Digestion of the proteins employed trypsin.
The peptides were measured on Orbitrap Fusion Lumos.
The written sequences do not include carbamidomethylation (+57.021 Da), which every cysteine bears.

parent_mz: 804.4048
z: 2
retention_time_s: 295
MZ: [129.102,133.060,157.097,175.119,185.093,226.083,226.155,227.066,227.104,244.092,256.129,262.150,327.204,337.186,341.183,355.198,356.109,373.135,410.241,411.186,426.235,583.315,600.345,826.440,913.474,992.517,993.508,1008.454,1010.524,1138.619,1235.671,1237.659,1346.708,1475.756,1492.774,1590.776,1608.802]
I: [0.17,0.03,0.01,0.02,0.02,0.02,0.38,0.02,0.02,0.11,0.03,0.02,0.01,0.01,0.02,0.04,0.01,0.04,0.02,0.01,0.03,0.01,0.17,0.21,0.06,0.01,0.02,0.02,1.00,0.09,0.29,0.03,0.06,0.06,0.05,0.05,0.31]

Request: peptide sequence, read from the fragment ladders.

Precursor m/z 804.4048, charge 2+, neutral mass 1606.795 Da.

Beginning at water plus a proton (19.018), read the y ions from the C-terminus:
y1 175.119: +156.101 = R
y2 262.150: +87.031 = S
y ion 600.345: +338.195 = a gap of unknown composition
y ion 826.440: +226.095 = a gap (could be E + P, in either order)
y ion 913.474: +87.034 = S
y ion 1010.524: +97.050 = P
y ion 1138.619: +128.095 = K
y ion 1235.671: +97.052 = P
y ion 1492.774: +257.103 = a gap (could be A + W, or C(+57.02) + P, or E + Q, in either order)
From the end of the y ladder to the whole peptide (MH+): 115.03 = D

b series, reading in from the N-terminus, initial value a proton (1.007):
b2 244.092: +243.085 = a gap (could be D + Q, or E + N, or G + W, in either order)
b3 373.135: +129.043 = E
b ion 1008.454: +635.319 = a gap of unknown composition

Across the two ladders, b 244.092 to the complement of y 1492.774: 128.06 = Q

From these steps alone: DQEPKPS{226.095}{338.195}SR.

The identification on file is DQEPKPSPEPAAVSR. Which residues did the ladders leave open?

226.095 = PE (calculated 226.095)
338.195 = PAAV (calculated 338.195)
The whole peptide comes to 1606.795 Da, against 1606.795 measured.

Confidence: high, 99%
Fragment ions: PS-CO internal (157.097), y1 (175.119), PS internal (185.093), b2-H2O (226.083), PK internal (226.155), b2-NH3 (227.066), EP internal (227.104), b2 (244.092), y2 (262.150), EPK-H2O internal (337.186), EPK internal (355.198), b3-NH3 (356.109), b3 (373.135), PKPS internal (410.241), PSPE internal (411.186), PAAVS internal (426.235), y6-NH3 (583.315), y6 (600.345), y8 (826.440), y9 (913.474), y10-H2O (992.517), y10-NH3 (993.508), b9 (1008.454), y10 (1010.524), y11 (1138.619), y12 (1235.671), y13-H2O (1346.708), y14-NH3 (1475.756), y14 (1492.774)